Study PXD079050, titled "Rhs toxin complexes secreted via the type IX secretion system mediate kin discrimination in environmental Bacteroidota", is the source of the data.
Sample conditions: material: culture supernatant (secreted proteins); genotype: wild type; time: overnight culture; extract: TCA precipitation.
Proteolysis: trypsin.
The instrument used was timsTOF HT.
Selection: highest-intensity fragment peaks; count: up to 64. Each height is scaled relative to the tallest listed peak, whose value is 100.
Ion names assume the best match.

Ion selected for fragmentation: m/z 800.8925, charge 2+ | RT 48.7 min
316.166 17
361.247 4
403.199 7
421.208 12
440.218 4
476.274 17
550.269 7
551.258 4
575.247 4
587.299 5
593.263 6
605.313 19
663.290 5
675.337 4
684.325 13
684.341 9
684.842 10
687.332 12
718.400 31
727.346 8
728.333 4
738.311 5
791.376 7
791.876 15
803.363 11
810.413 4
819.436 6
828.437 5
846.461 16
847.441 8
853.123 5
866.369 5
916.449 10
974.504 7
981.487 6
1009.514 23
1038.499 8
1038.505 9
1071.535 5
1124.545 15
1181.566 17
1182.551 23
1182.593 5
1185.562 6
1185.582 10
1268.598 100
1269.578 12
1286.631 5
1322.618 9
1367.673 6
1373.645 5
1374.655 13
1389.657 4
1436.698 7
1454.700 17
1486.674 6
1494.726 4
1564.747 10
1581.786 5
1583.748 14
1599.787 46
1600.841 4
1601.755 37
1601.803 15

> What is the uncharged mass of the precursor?
M = (m/z − 1.00728) × 2 = 1599.770 Da.

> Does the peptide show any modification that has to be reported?
Yes. Modification entry: oxidation on M12.

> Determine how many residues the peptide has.
It has 14 residues.

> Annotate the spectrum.
550.269 [y4], 810.413 [y6], 981.487 [y8], 1038.505 [y9], 1185.562 [y10], 1286.631 [y11], 1373.645 [y12], 687.332 [y12++], 791.376 [b8], 974.504 [y9-CH4SO], 1268.598 [y11-H2O], 1269.578 [y11-NH3], 791.876 [prec-H2O++]

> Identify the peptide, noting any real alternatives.
1. INSTFGGNFIDM[+15.9949]LR (very strong, 99%)

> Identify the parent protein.
L-lysine-epsilon aminotransferase (D1632_10560, A0A3M7LD68), residues 320 to 333; the same sequence is also encoded elsewhere (other genes: 1).

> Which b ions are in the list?
b8.

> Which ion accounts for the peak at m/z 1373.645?
m/z 1373.645 = y12; the last 12 residues (STFGGNFIDMLR), charge 1+.

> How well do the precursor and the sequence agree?
With a calculated m/z of 800.8930, the error comes to -0.7 ppm.